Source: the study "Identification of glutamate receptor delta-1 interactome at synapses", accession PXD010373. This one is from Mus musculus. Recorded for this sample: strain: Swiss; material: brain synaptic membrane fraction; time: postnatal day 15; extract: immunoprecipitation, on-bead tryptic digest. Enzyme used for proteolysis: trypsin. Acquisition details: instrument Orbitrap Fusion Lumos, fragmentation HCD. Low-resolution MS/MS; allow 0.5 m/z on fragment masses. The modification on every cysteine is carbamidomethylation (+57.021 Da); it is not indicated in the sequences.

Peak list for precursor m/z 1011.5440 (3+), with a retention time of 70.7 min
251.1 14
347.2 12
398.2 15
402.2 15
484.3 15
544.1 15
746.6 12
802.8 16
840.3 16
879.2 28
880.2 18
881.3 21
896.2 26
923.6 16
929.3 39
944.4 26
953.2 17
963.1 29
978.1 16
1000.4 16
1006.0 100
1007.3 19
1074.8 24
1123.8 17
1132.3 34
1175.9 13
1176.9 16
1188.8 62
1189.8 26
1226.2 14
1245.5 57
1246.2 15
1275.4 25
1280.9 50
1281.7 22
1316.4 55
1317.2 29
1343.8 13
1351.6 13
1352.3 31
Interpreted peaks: 347.2 y3; 402.2 b4; 484.3 y4; 544.1 b6; 746.6 b14^2; 802.8 b15^2; 929.3 b26^3; 953.2 b18^2; 963.1 b27^3; 978.1 y27^3; 1074.8 y19^2; 1132.3 y20^2; 1188.8 y21^2; 1245.5 y22^2; 1275.4 b24^2; 1280.9 y23^2; 1316.4 y24^2; 1343.8 b25^2; 1351.6 y25^2
Plausible peptides:
1. TTQAAAIIDHERIALGNEEGLFVVHVTK: 0.99
Formula: C134H218N38O42 | Bond coverage: 15 of 27 | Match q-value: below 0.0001 | Precursor neutral mass: 3031.610 Da | Stretches of unproven order: T2-Q3, H10-A14, G16-E18, E19-V24